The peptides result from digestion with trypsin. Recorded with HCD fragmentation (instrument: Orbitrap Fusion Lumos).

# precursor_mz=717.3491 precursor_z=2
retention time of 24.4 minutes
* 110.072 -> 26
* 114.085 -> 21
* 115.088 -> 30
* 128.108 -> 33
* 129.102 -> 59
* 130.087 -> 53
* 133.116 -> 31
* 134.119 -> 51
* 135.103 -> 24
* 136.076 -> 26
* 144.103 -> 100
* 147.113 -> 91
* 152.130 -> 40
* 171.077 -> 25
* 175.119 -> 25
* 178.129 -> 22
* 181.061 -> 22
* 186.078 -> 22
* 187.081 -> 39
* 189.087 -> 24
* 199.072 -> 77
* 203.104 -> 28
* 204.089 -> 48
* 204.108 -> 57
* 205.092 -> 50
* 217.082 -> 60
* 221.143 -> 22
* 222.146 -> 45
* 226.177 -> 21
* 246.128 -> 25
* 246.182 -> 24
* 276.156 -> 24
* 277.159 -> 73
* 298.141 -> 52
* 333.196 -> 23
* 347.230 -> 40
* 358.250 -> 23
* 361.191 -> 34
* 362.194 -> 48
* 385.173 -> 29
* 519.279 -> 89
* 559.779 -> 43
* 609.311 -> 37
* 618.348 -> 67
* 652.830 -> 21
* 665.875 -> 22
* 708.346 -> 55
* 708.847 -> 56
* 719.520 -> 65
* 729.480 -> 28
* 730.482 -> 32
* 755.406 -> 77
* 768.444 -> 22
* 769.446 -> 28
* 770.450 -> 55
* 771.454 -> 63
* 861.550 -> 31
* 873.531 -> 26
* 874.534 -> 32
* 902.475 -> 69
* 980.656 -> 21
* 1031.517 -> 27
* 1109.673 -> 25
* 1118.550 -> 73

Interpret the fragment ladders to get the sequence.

The precursor has m/z 717.3491 and charge 2+, which gives a neutral mass of 1432.684 Da.

y series, C-terminal end first, starting from the mass of water plus a proton (19.018):
y1 147.113: +128.095 = K
y2 246.182: +99.069 = V
y3 347.230: +101.048 = T
y5 519.279: +172.049 = possibly D + G
y6 618.348: +99.069 = V
y7 755.406: +137.058 = H
y8 902.475: +147.069 = F
y9 1031.517: +129.042 = E
y10 1118.550: +87.033 = S
MH+ - last y ion: 315.14 = possibly E + W

Putting the steps together: [315.14 Da]SEFHV[172.049 Da]TVK. This is not a full sequence.

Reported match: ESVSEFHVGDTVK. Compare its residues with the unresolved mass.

315.14 Da is ESV, whose residues add up to 315.143.
172.049 Da is GD, whose residues add up to 172.048.
Peptide mass: 1432.683 Da (calculated).

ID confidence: 0.99
Explained peaks: imm H at 110.07; y1-18 at 129.10; y1-17 at 130.09; y1 at 147.11; a2 at 189.09; b2-18 at 199.07; b2 at 217.08; y2 at 246.18; b3-18 at 298.14; y3 at 347.23; b4-18 at 385.17; y5 at 519.28; y10^2 at 559.78; y11^2 at 609.31; y6 at 618.35; y12^2 at 652.83; prec-18^2 at 708.35; prec-18^2 iso1 at 708.85; y7 at 755.41; y8 at 902.48; y9 at 1031.52; y10 at 1118.55